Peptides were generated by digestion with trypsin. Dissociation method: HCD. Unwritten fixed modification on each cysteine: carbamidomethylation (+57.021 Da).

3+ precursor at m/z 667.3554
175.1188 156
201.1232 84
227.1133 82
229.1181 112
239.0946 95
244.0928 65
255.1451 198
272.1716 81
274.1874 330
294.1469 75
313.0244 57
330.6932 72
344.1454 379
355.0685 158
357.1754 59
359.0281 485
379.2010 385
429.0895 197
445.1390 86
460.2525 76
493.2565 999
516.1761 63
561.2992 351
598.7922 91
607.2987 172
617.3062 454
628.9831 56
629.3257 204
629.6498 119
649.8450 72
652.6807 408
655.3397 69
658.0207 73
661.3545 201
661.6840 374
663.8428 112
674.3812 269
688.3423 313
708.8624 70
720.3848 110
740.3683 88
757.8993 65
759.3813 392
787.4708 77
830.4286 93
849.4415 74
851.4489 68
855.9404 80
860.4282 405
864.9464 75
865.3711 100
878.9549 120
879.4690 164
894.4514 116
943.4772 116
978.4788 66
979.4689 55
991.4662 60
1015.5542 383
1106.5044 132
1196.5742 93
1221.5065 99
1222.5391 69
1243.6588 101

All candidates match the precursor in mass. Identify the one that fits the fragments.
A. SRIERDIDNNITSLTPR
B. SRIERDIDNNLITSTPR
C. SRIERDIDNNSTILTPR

Final answer: B, SRIERDIDNNLITSTPR. Series b and y, matched ions: 13 for A, 16 for B and 11 for C.

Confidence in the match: almost certain
Peak annotations: 175.1188 -> y1, 201.1232 -> internal DI-CO, 227.1133 -> b2-NH3, 229.1181 -> internal DI, 255.1451 -> y2-NH3, 272.1716 -> y2, 344.1454 -> internal DID, 379.2010 -> b6++, 460.2525 -> y4, 493.2565 -> b8++, 561.2992 -> y5, 598.7922 -> b10-NH3++, 607.2987 -> b10++, 661.3545 -> prec-H2O+++, 661.6840 -> prec-NH3+++, 663.8428 -> b11++, 674.3812 -> y6, 720.3848 -> b12++, 740.3683 -> b6-NH3, 757.8993 -> y13++, 787.4708 -> y7, 855.9404 -> b15-H2O++, 864.9464 -> b15++, 878.9549 -> y15++, 1015.5542 -> y9, 1196.5742 -> b10-NH3, 1243.6588 -> y11